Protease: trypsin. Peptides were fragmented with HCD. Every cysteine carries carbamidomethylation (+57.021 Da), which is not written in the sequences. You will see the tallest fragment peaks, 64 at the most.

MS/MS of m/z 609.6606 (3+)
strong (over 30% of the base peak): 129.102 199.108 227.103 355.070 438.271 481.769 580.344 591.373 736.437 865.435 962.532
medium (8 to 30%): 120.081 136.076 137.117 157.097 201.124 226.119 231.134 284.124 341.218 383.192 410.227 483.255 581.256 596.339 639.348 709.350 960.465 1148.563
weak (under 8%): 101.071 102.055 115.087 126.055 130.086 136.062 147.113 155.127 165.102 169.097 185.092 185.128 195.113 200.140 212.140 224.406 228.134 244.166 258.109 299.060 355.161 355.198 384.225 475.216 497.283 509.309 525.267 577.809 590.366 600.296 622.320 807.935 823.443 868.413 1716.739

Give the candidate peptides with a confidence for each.
[Carbamyl]-LKPEGAPEPEGVAAPPPK
Confidence in the match: almost certain

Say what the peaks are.
y1	147.113
y2	244.166
y3	341.218
y4	438.271
y5	509.309
y6	580.344
y8	736.437
y10	962.532
y10²⁺	481.769
b1	157.097
b6	639.348
b8	865.435
b11	1148.563
y1-NH3	130.086
b6-NH3	622.320
a1	129.102
int. AP	169.097
int. PP	195.113
int. PE-CO	199.108
int. GAP	226.119
int. PE	227.103
int. GVA	228.134
int. EGA	258.109
int. PEG	284.124
int. PEGA	355.161
int. KPE	355.198
int. PEGV	383.192
int. PEGVAA	525.267
int. PEGAPE	581.256
immonium E	102.055

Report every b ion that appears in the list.
b1, b6, b8 and b11.

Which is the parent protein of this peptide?
Phosphatidylinositol 3,4,5-trisphosphate 5-phosphatase 2 (INPPL1, O15357), residues 961 to 978.

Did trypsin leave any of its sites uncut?
Count: 0.

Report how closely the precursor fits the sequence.
The m/z should be 609.6597 in theory, so the error is +1.4 ppm.